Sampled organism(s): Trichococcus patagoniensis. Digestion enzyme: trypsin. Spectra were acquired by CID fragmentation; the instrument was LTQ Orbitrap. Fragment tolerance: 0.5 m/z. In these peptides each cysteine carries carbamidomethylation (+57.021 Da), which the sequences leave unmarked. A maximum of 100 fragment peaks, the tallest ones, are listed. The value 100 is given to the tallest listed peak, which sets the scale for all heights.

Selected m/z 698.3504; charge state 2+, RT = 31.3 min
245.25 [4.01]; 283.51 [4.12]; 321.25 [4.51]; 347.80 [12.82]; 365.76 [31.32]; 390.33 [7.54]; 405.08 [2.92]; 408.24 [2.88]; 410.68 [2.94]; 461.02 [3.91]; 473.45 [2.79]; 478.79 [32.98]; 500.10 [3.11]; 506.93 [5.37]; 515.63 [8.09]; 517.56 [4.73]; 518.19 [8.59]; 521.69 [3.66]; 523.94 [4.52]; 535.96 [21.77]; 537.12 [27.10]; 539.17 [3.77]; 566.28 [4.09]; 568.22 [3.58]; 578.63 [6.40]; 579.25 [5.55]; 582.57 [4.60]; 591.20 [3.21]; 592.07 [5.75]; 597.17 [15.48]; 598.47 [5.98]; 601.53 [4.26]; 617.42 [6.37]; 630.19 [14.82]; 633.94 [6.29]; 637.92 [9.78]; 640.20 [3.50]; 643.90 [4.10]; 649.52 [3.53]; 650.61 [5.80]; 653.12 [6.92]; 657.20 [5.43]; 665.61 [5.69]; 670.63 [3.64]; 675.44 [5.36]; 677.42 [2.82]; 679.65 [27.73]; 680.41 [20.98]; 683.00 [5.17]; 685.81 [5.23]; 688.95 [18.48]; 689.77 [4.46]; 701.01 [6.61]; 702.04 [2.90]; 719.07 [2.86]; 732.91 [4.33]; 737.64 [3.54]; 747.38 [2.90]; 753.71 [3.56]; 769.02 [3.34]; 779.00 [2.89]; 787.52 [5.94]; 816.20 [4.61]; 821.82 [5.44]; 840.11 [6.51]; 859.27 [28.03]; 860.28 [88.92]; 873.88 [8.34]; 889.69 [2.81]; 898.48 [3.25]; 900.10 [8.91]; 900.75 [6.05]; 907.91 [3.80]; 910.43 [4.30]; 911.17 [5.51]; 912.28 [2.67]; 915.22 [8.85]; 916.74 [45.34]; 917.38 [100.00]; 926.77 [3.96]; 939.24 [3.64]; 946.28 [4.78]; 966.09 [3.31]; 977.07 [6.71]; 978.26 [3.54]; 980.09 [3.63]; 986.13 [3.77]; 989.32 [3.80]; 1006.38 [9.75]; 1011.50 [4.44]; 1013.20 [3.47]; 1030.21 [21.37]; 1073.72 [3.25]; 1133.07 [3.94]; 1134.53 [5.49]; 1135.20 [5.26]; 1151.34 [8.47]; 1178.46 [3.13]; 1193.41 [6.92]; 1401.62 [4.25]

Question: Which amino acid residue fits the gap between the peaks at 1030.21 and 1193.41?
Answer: Observed 163.20, residue mass 163.06, matched to tyrosine (Y).

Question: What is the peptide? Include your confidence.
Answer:
  DSYIGPLIM[Oxidation]ENK (almost certain, 99%)

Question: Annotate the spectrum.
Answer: 347.80 is b_3-H2O; 365.76 is b_3; 461.02 is b_4-H2O; 478.79 is b_4; 515.63 is y_9++; 518.19 is b_5-H2O; 535.96 is b_5; 537.12 is y_4; 597.17 is y_10++; 688.95 is parent-H2O++; 859.27 is b_8; 860.28 is y_7; 917.38 is y_8; 1006.38 is b_9; 1030.21 is y_9; 1193.41 is y_10